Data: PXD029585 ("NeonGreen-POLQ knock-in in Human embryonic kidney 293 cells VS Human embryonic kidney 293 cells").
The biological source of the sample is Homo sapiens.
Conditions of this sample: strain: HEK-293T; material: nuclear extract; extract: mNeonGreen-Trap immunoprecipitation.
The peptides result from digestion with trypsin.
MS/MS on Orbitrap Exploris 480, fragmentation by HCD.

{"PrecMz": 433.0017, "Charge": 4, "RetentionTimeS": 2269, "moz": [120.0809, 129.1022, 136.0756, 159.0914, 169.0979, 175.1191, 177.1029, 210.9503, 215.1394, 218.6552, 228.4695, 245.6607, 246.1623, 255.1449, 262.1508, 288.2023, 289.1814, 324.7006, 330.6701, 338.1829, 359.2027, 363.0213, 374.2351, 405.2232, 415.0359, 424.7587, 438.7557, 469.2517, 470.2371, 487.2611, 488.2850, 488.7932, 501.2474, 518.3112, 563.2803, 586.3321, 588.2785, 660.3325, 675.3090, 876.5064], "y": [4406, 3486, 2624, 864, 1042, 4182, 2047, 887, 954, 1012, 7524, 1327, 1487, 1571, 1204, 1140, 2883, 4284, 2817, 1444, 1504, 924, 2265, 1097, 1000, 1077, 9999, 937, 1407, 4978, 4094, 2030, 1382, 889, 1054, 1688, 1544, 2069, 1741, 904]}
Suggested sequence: RIVAHAVEVPAVQSPR (99%)
Elemental formula: C76H129N25O21 | Explained intensity: 46% | Taxon: Homo sapiens | Neutral mass: 1727.978 Da
Peak labels: 169.0979 [internal-PA]; 175.1191 [y1+]; 255.1449 [y2-NH3+]; 289.1814 [b5++]; 324.7006 [b6++]; 359.2027 [y3+]; 374.2351 [b7++]; 438.7557 [b8++]; 469.2517 [y4-H2O+]; 470.2371 [y4-NH3+]; 487.2611 [y4+]; 488.2850 [b9++]; 586.3321 [y5+]; 876.5064 [b8+]